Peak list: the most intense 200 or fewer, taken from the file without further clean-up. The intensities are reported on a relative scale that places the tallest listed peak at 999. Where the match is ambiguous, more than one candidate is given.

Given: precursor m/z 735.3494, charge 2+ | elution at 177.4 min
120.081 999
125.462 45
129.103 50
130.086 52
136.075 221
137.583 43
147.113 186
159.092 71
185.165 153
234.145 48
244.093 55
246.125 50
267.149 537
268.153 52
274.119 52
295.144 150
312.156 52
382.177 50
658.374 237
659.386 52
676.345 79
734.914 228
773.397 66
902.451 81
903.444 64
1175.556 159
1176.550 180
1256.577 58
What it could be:
#1 FFSWEDPVDLSK	0.99
Modified residues: none
Elemental formula: C70H96N14O21
Precursor error: -2.2 ppm
Explained intensity: 75%
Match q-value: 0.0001
From protein: methionine adenosyltransferase (AMS1, B8BY55)
Location: 428-439
Residues whose order the peaks leave open: P7-L10
Peak annotations:
147.113,y(1)
234.145,y(2)
658.374,y(6)
773.397,y(7)
902.451,y(8)
1175.556,y(10)
295.144,b(2)
382.177,b(3)
129.103,y(1)-H2O
130.086,y(1)-NH3
267.149,a(2)
246.125,int SW-CO
274.119,int SW
312.156,int DPV
120.081,imm F
159.092,imm W
268.153,a(2) isotope
1176.550,y(10) isotope

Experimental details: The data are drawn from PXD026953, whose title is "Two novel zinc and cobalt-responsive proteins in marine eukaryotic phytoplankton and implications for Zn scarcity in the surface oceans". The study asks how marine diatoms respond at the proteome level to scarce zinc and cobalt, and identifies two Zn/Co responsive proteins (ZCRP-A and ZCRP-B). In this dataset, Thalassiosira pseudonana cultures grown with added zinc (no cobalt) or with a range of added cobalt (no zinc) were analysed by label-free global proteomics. Experimental condition: organism: Thalassiosira pseudonana; strain: CCMP1335; material: whole cells; treatment: zinc added (no cobalt); time: log phase; medium: EDTA-buffered trace metal seawater medium. The proteins had been digested by trypsin. Spectrometer: Q Exactive.